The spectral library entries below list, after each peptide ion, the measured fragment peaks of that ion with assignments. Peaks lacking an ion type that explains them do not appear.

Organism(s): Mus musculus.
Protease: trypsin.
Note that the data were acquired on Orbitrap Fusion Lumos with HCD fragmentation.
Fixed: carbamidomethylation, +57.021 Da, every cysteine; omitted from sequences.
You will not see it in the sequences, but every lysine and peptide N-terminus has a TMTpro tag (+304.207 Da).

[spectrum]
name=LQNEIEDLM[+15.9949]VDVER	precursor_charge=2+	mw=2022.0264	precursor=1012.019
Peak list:
175.119/363 y1+
305.214/238 cleaved tag
390.304/245 a1+
403.230/731 y3+
418.299/481 b1+
518.257/109 y4+
546.357/183 b2+
617.325/82 y5+
660.400/113 b3+
700.362/62 y6-CH4SO+
761.448/89 a4+
789.444/239 b4+
813.447/696 y7-CH4SO+
877.441/125 y7+
902.525/125 b5+
928.473/155 y8-CH4SO+
980.022/999 parent-CH4SO++
1003.009/101 parent-H2O++
1031.572/139 b6+
1057.516/100 y9-CH4SO+
1146.595/354 b7+
1170.593/162 y10-CH4SO+
1259.677/72 b8+
1299.646/76 y11-CH4SO+
1413.691/100 y12-CH4SO+
1541.746/89 y13-CH4SO+
How sure: very high, 99%

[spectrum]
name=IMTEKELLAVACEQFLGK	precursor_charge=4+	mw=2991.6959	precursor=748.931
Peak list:
120.081/176 F immonium
232.075/66 int AC
290.081/48 int CE
418.139/104 int CEQ
418.298/57 b1+
451.322/160 y1+
508.342/999 y2+
549.338/71 b2+
606.369/121 b5++
621.426/423 y3+
670.891/488 b6++
718.425/52 b7-H2O++
727.433/571 b7++
768.495/161 y4+
783.975/553 b8++
819.493/855 b9++
869.028/440 b10++
879.530/38 y5-NH3+
896.550/39 y5+
904.549/184 b11++
1049.083/91 b13++
1113.108/51 b14++
1113.616/78 b14++ M+1
How sure: very high, 99%

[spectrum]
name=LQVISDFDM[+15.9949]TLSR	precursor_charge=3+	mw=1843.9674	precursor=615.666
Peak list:
101.071/43 Q immonium
120.081/156 F immonium
175.119/94 y1+
201.123/46 int IS
262.151/84 y2+
305.214/70 cleaved tag
375.234/57 y3+
390.303/52 a1+
418.299/377 b1+
476.284/73 y4+
518.364/33 a2+
546.357/999 b2+
559.321/179 y5-CH4SO+
617.431/143 a3+
623.317/86 y5+
645.427/852 b3+
674.346/152 y6-CH4SO+
738.346/111 y6+
758.513/85 b4+
821.415/193 y7-CH4SO+
885.413/106 y7+
936.446/132 y8-CH4SO+
960.571/60 b6+
1000.441/79 y8+
1023.475/481 y9-CH4SO+
1087.472/236 y9+
1136.556/71 y10-CH4SO+
How sure: very high, 99%